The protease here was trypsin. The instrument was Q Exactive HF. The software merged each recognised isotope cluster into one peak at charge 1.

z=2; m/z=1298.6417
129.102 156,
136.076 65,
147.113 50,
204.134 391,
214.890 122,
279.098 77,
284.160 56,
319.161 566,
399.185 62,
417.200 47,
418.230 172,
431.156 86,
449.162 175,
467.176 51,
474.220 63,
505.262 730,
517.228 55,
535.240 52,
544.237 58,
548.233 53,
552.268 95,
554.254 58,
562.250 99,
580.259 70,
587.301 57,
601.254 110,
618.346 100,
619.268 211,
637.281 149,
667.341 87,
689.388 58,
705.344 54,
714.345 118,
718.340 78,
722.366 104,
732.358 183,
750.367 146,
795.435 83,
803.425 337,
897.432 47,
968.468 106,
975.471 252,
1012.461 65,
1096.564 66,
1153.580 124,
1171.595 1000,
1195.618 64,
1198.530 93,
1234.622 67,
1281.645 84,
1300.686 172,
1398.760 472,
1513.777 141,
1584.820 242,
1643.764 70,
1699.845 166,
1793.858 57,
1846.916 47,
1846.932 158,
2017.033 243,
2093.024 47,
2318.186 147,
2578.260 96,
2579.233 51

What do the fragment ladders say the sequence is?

Precursor (2+) at m/z 1298.6417: neutral mass 2595.269 Da.

Starting from water plus a proton (19.018), the y series reads from the C-terminus:
y1 147.113: +128.095 = K
y2 204.134: +57.021 = G
y3 319.161: +115.027 = D
y4 418.230: +99.069 = V
y5 505.262: +87.032 = S
y6 618.346: +113.084 = L/I
y7 689.388: +71.042 = A
y8 803.425: +114.037 = N
y10 975.471: +172.046 = possibly D + G (order not shown)
y12 1171.595: +196.124 = possibly P + V (order not shown)
y14 1398.760: +227.165 = possibly K + V (order not shown)
y15 1513.777: +115.017 = D
y16 1584.820: +71.043 = A
y17 1699.845: +115.025 = D
y18 1846.916: +147.071 = F
y20 2017.033: +170.117 = possibly A + V, or G + L/I (order not shown)
y? 2318.186: +301.153 = a gap of unknown composition
The gap from the last y ion to the whole peptide (MH+) is 278.09, which corresponds to possibly D + Y, or F + M, or M + M(+15.99) (order not shown)

The b-ion series, read from the N-terminus, with a start of 1.007 (one proton):
b2 279.098: +278.091 = possibly D + Y, or F + M, or M + M(+15.99) (order not shown)
b4 467.176: +188.078 = possibly G + M, or S + T (order not shown)
b5 580.259: +113.083 = L/I
b6 637.281: +57.022 = G
b7 750.367: +113.086 = L/I
b8 897.432: +147.065 = F
b9 1012.461: +115.029 = D
b? 1198.530: +186.069 = possibly W, or A + D, or E + G (order not shown)
b? 1793.858: +595.328 = a gap of unknown composition

Result: [gap 278.091][gap 188.078]LGLFDAD[gap 227.165][gap 196.124][gap 172.046]NALSVDGK, incomplete where a mass is shown. Any L could be I.

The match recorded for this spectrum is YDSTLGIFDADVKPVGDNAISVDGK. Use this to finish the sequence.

278.091 Da is YD, whose residues add up to 278.090.
188.078 Da is ST, whose residues add up to 188.080.
227.165 Da is VK, whose residues add up to 227.163.
196.124 Da is PV, whose residues add up to 196.121.
172.046 Da is GD, whose residues add up to 172.048.
Whole peptide: calculated 2595.270 Da, measured 2595.269.

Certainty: 99%
Peak labels: 129.102 y1-H2O; 136.076 immonium Y; 147.113 y1; 204.134 y2; 279.098 b2; 319.161 y3; 417.200 internal DSTL; 418.230 y4; 449.162 b4-H2O; 467.176 b4; 505.262 y5; 552.268 a5; 554.254 internal PVGDNA; 562.250 b5-H2O; 580.259 b5; 618.346 y6; 619.268 b6-H2O; 637.281 b6; 689.388 y7; 722.366 a7; 732.358 b7-H2O; 750.367 b7; 803.425 y8; 897.432 b8; 975.471 y10; 1012.461 b9; 1153.580 y12-H2O; 1171.595 y12; 1198.530 b11; 1398.760 y14; 1513.777 y15; 1584.820 y16; 1699.845 y17; 1793.858 b17; 1846.916 y18; 2017.033 y20; 2318.186 y23